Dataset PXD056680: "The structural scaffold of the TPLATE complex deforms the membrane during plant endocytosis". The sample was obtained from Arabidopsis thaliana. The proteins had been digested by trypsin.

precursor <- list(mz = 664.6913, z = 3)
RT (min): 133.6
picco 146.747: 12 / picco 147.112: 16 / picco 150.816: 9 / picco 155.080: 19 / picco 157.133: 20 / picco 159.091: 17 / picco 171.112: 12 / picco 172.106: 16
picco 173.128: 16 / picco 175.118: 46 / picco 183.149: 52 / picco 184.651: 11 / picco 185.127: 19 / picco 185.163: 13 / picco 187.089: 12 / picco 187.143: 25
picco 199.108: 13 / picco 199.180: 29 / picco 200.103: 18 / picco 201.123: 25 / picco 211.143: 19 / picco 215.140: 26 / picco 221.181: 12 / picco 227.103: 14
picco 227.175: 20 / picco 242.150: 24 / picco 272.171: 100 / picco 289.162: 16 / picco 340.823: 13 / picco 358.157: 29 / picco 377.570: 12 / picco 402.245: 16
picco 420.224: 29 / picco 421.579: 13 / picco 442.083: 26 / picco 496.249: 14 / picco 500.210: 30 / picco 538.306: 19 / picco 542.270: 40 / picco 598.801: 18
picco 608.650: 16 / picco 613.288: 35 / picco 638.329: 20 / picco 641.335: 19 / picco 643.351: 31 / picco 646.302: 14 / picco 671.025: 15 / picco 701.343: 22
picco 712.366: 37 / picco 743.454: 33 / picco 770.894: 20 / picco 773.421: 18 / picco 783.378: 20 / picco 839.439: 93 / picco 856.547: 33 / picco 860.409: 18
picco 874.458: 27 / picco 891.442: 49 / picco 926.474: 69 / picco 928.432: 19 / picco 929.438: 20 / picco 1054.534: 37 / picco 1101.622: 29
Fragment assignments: 175.118: y1; 542.270: y4; 641.335: y5; 839.439: y7; 420.224: y7^2; 926.474: y8; 1054.534: y9; 200.103: b2; 500.210: b5; 613.288: b6; 712.366: b7; 172.106: a2
Peptide matches: {"[Carbamidomethyl]-AADQGLVILQSPTVGYFR": "leaning"}